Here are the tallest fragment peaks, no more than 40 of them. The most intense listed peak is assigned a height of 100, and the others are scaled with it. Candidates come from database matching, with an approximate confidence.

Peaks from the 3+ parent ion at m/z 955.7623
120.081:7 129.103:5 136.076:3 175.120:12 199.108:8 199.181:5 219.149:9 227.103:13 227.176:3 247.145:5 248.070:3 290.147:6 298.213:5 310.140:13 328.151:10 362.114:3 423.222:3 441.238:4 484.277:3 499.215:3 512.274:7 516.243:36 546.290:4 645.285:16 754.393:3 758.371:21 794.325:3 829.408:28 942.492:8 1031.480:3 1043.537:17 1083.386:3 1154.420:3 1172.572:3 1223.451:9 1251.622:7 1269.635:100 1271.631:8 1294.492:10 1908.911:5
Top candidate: FVSDTEDC(pam)DASAAGGVPETLALEPEDR
Certainty: moderate, 70%
Observed mass: 2864.265 Da
Peak assignments: 175.12 is y1; 290.15 is y2; 516.24 is y4; 645.29 is y5; 758.37 is y6; 829.41 is y7; 942.49 is y8; 1043.54 is y9; 1172.57 is y10; 1269.64 is y11; 247.15 is b2; 794.33 is b7; 499.22 is y4-NH3; 1251.62 is y11-H2O; 1223.45 is b11-H2O; 1294.49 is b12-H2O; 219.15 is a2; 199.11 is internal PE-CO; 227.10 is internal PE; 298.21 is internal LAL; 310.14 is internal PET-H2O; 328.15 is internal PET; 441.24 is internal PETL; 512.27 is internal PETLA; 120.08 is immonium F

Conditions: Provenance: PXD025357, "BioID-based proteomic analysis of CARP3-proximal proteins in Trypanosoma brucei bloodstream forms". Sample origin: Trypanosoma brucei. Experimental condition: material: cells; time: bloodstream form. Digestion was done with trypsin. Acquired on Q Exactive. Processing: isotope clusters collapsed and converted to charge 1; other peaks left as measured.